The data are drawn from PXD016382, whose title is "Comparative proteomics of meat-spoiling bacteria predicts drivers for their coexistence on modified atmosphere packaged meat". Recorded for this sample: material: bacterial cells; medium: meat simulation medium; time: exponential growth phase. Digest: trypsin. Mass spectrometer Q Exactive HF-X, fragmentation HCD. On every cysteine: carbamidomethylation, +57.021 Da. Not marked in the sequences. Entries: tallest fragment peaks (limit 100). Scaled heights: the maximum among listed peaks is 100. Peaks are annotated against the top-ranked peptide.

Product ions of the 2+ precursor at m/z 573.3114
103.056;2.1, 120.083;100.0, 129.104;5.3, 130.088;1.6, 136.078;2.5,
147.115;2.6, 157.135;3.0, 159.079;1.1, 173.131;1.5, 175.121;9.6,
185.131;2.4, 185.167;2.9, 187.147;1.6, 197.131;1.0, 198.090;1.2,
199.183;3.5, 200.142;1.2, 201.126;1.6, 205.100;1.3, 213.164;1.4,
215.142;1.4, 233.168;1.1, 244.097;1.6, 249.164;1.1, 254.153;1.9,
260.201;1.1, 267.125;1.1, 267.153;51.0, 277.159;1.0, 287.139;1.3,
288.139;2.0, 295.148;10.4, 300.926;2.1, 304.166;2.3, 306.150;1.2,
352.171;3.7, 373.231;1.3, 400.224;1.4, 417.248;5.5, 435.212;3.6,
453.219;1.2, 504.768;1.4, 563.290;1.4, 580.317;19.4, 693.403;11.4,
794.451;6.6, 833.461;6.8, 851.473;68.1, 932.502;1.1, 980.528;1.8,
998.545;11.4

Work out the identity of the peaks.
{"y1 +R": 175.12, "y2 +E": 304.17, "y3 +I": 417.25, "y4 +Y": 580.32, "y5 +I": 693.40, "y6 +T": 794.45, "y7 +G": 851.47, "y8 +F": 998.55, "b2 +FF": 295.15, "b3 +G": 352.17, "b4 +T": 453.22, "y2-NH3": 287.14, "y3-NH3": 400.22, "y4-NH3": 563.29, "y7-H2O": 833.46, "y8-H2O": 980.53, "b4-H2O": 435.21, "a2": 267.15, "int(GT)": 159.08, "int(TI-CO)": 187.15, "int(TI-H2O)": 197.13, "int(FG)": 205.10, "int(TI)": 215.14, "int(IY-CO)": 249.16, "int(IY)": 277.16, "int(FGT-H2O)": 288.14, "int(FGT)": 306.15, "immonium F": 120.08, "immonium Y": 136.08}

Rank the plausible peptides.
1) FFGTIYIER (confidence 0.99)

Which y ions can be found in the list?
y1, y2, y3, y4, y5, y6, y7 and y8.

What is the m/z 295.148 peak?
The peak at m/z 295.148 comes from b2, that is, the first 2 residues (FF), charge 1+.